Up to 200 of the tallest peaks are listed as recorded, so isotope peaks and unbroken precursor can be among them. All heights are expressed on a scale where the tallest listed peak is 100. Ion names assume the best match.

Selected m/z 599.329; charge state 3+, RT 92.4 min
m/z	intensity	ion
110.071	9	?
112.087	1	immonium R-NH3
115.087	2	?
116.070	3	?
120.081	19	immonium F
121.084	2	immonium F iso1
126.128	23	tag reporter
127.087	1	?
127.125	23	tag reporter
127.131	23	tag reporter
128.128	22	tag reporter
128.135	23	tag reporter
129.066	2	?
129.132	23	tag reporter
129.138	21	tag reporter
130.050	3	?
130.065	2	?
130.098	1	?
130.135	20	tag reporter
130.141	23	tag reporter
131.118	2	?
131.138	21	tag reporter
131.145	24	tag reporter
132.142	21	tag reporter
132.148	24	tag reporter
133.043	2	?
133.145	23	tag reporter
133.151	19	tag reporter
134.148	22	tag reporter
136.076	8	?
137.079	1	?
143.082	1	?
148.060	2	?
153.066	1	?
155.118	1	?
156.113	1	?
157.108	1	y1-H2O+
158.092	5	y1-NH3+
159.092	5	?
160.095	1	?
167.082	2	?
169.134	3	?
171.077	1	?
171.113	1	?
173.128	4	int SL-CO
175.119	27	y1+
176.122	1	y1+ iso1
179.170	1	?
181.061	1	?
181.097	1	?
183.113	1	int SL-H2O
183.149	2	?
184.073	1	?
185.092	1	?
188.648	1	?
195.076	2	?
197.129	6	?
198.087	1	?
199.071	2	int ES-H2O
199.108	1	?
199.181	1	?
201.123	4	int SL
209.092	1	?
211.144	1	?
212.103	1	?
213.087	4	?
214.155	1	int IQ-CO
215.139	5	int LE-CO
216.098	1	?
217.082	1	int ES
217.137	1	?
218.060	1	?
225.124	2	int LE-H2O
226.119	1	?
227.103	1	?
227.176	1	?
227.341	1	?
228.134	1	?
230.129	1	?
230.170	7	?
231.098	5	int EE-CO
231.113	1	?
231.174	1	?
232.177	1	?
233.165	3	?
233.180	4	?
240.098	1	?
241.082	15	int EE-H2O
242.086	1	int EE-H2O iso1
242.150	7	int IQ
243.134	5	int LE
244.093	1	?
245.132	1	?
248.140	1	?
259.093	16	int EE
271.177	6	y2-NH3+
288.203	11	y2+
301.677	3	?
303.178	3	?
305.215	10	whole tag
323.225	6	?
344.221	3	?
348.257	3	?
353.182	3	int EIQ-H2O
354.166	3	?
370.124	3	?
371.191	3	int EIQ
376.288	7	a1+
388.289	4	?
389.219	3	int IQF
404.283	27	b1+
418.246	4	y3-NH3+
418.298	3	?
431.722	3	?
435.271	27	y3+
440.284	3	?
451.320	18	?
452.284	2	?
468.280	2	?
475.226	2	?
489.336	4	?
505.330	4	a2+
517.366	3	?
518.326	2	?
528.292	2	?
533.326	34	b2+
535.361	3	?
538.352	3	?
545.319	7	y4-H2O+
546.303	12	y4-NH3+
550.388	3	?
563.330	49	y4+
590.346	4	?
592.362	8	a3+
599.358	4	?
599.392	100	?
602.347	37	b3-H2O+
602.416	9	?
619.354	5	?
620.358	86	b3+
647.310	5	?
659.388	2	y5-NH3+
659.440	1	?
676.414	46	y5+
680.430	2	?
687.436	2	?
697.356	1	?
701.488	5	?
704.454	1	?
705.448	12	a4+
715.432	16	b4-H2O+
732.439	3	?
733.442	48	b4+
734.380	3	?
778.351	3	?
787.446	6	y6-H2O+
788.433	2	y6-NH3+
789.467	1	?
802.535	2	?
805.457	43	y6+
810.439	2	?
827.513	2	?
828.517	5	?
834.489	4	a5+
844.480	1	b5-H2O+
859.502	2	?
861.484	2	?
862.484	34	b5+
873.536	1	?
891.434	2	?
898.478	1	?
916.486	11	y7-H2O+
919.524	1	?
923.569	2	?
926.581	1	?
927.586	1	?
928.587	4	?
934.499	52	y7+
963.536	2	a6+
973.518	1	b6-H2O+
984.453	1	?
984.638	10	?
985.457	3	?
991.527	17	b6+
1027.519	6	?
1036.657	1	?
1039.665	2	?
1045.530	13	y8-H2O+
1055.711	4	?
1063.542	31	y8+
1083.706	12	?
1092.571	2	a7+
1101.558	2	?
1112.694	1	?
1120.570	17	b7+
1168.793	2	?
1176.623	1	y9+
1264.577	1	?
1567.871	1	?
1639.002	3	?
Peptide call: [TMTpro]-VESLEEEIQFLR
ID confidence: 99%
Mods: a TMTpro tag on the N-terminus
Monoisotopic mass: 1794.9688 Da
Intensity explained: 74%
Bond coverage: 11 of 11
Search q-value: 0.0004
Order not fixed by the main ion series: none

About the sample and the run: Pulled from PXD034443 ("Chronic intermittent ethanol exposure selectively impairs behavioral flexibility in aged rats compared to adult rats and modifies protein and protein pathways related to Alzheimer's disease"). Organism: Rattus norvegicus. Sample conditions: material: hippocampus; time: young adult (8 weeks old at start); tmt mix: ethanol gavage and water gavage rats; fraction: 19. Peptides were produced with trypsin as the protease. Instrument for these spectra: Q Exactive HF.